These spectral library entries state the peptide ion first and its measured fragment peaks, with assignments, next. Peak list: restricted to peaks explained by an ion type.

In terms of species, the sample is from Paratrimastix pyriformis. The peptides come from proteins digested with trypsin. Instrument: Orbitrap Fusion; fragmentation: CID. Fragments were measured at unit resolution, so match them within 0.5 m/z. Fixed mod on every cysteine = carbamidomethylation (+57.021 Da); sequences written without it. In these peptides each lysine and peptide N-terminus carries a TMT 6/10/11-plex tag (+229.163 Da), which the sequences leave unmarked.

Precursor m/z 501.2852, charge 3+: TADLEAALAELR
288.33 103 y2+
301.26 60 y5++
372.25 163 y7++
380.24 212 b5++
415.81 776 b6++
417.20 421 y3+
418.24 96 y3+ isotope
451.16 999 b7++
488.29 902 y4+
507.89 345 b8++
543.40 715 b9++
601.31 487 y5+
607.84 179 b10++
630.32 80 b4+
664.31 89 b11++
672.48 183 y6+
743.36 76 y7+
759.44 171 b5+
830.41 106 b6+
901.37 196 b7+
902.44 46 b7+ isotope
Conf.: 99%

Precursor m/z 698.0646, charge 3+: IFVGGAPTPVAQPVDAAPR
272.22 79 y2+
343.27 88 b1+ or y3+
363.42 147 y7++
396.26 92 y4-H2O+
414.30 63 y4+
486.75 158 b8++
526.37 170 b9-H2O++
529.29 76 y5+
561.04 999 y11++
575.74 117 b10-H2O++
585.11 317 b10++
611.54 122 y12++ or b11-H2O++
620.60 441 b11++
660.10 533 y13++
684.31 151 b12++
686.52 182 y14-H2O++
725.30 726 y7+
726.46 330 y7+ isotope
774.43 879 b6+
775.47 337 b6+ isotope
853.46 202 y8+
854.43 120 y8+ isotope
911.33 105 b17++
924.43 164 y9+
972.58 399 b8+
1120.61 151 y11+
1121.76 127 y11+ isotope
Conf.: 99%

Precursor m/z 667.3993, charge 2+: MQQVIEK
359.27 156 y4++ or y1-NH3+
361.22 303 b1+
376.19 696 y1+
489.26 501 b2+
505.29 395 y2+
617.26 708 b3+
618.33 999 y3+
658.32 727 parent-H2O++
716.38 509 b4+
717.45 485 y4+
829.42 449 b5+
845.37 349 y5+
956.48 239 y6-NH3+
958.60 621 b6+
973.49 302 y6+
Conf.: 99%

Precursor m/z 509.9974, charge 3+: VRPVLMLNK
341.36 112 b4++
376.59 369 y1+
463.62 706 b6++
468.39 117 b2-NH3+
485.39 83 b2+
490.37 999 y2+
491.55 206 y2+ isotope
520.15 374 b7++
603.42 642 y3+
734.40 301 y4+
794.52 105 b5+
925.59 123 b6+
Conf.: 99%